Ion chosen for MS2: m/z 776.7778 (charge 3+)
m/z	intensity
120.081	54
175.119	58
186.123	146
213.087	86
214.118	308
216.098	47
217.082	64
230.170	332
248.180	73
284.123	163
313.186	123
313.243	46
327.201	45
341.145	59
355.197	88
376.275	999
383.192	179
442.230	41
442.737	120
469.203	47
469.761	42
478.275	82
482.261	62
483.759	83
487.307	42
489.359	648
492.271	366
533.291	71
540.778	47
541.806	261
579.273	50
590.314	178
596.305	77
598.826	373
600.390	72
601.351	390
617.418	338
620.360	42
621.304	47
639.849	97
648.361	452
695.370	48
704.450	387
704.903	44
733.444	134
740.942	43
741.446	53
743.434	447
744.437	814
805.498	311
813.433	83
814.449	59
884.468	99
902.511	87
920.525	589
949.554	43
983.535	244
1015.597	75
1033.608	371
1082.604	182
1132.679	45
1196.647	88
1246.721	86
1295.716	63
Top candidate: NEK[TMT6plex]PDAVVNVLDTSQLK[TMT6plex] - high, 99%
Calculated monoisotopic mass: 2327.3102 Da | Matched intensity: 79% | From protein: Ferrous iron transport protein B (feoB, A0ABX6NLI3) | Protein's organism: Oceanidesulfovibrio marinus | Precursor neutral mass: 2327.312 Da
Annotated peaks:
120.081	54	?
175.119	58	?
186.123	146	internal VN-28
213.087	86	internal PD
214.118	308	internal VN
216.098	47	a2
217.082	64	internal DT
230.170	332	whole tag
248.180	73	?
284.123	163	internal PDA
313.186	123	internal VVN
313.243	46	?
327.201	45	internal NVL
341.145	59	?
355.197	88	?
376.275	999	y1
383.192	179	internal PDAV
442.230	41	internal NVLD
442.737	120	b6^2+
469.203	47	?
469.761	42	?
478.275	82	?
482.261	62	internal PDAVV
483.759	83	b7-17^2+
487.307	42	internal EK[TMT6plex]
489.359	648	y2
492.271	366	b7^2+
533.291	71	b8-17^2+
540.778	47	?
541.806	261	b8^2+
579.273	50	?
590.314	178	b9-17^2+
596.305	77	internal PDAVVN
598.826	373	b9^2+
600.390	72	y3-17
601.351	390	b3
617.418	338	y3
620.360	42	?
621.304	47	?
639.849	97	b10-17^2+
648.361	452	b10^2+
695.370	48	?
704.450	387	y4
704.903	44	b11^2+
733.444	134	?
740.942	43	?
741.446	53	?
743.434	447	?
744.437	814	?
805.498	311	y5
813.433	83	b5
814.449	59	?
884.468	99	b6
902.511	87	y6-18
920.525	589	y6
949.554	43	?
983.535	244	b7
1015.597	75	y7-18
1033.608	371	y7
1082.604	182	b8
1132.679	45	y8
1196.647	88	b9
1246.721	86	y9
1295.716	63	b10

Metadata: Sample species: Oceanidesulfovibrio marinus. enzyme=trypsin. Setup: Q Exactive Plus, HCD.